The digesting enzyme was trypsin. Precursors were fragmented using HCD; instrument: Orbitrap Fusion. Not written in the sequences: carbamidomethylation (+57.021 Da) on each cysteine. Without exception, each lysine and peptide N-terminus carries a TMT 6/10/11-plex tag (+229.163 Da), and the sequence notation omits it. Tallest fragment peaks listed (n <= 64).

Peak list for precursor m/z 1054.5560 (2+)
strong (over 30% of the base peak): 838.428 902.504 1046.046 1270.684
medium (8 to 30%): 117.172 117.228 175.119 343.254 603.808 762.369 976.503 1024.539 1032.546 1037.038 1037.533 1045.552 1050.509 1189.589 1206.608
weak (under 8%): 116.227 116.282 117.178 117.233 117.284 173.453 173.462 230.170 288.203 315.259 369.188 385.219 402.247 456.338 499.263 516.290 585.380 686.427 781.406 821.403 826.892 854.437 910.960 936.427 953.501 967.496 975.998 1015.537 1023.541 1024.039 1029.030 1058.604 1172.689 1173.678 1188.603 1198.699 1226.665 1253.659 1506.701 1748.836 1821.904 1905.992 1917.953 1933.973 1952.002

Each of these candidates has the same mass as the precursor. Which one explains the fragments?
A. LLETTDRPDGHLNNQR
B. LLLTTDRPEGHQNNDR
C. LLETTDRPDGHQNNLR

Option C, LLETTDRPDGHQNNLR. Series b and y, matched ions: 17 for A, 6 for B and 20 for C.

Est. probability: 0.99
Ion assignments: 175.12 (y1); 230.17 (cleaved tag); 288.20 (y2); 315.26 (a1); 343.25 (b1); 369.19 (internal DRP); 385.22 (y3-NH3); 402.25 (y3); 456.34 (b2); 499.26 (y4-NH3); 516.29 (y4); 585.38 (b3); 603.81 (y10++); 686.43 (b4); 762.37 (y13++); 781.41 (y6); 821.40 (y7-NH3); 826.89 (y14++); 838.43 (y7); 902.50 (b6); 910.96 (b14++); 936.43 (y8-NH3); 967.50 (b15++); 1045.55 (precursor-H2O++); 1046.05 (precursor-NH3++); 1050.51 (y9); 1058.60 (b7); 1188.60 (y10-H2O); 1189.59 (y10-NH3); 1206.61 (y10); 1253.66 (b9-NH3); 1270.68 (b9); 1506.70 (y13-NH3); 1748.84 (y15-NH3)